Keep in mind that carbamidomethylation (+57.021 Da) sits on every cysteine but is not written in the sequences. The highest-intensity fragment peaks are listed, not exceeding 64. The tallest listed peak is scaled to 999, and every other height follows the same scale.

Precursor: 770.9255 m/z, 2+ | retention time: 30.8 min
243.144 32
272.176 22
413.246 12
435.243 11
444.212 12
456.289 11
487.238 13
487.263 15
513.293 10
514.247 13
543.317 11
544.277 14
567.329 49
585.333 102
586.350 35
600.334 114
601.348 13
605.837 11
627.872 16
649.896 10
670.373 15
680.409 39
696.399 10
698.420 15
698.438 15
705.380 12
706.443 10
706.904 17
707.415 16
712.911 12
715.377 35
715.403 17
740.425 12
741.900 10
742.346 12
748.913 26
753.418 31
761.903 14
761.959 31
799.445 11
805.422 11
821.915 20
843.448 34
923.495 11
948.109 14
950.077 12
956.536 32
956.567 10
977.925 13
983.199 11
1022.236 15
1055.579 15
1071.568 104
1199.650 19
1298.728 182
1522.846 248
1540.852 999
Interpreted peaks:
y2: 272.176
EVNT internal: 444.212
LVKD internal: 456.289
y4: 487.263
b5-H2O: 567.329
b5: 585.333
y5: 586.350
y10^2+: 600.334
b6-H2O: 680.409
b6: 698.420
y6: 715.377
y7: 843.448
y8: 956.536
y9: 1071.568
y10: 1199.650
y11: 1298.728
prec: 1540.852
Ranked matches:
* ELVKDLQEVNTPR (confidence 0.99)
Chemical formula: C66H113N19O23
Calculated mass: 1539.8257 Da
Share of listed intensity explained: 69%
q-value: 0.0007
Neutral mass: 1539.836 Da

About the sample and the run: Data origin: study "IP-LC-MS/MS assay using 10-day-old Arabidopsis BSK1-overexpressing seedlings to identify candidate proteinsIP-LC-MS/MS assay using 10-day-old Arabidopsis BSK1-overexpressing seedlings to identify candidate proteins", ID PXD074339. Derived from Arabidopsis thaliana. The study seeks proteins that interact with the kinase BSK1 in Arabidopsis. Sample details: material: seedlings; time: 10 days; extract: anti-GFP immunoprecipitation. Proteolytic enzyme: trypsin. Tandem mass spectra were obtained on timsTOF Pro by means of CID fragmentation.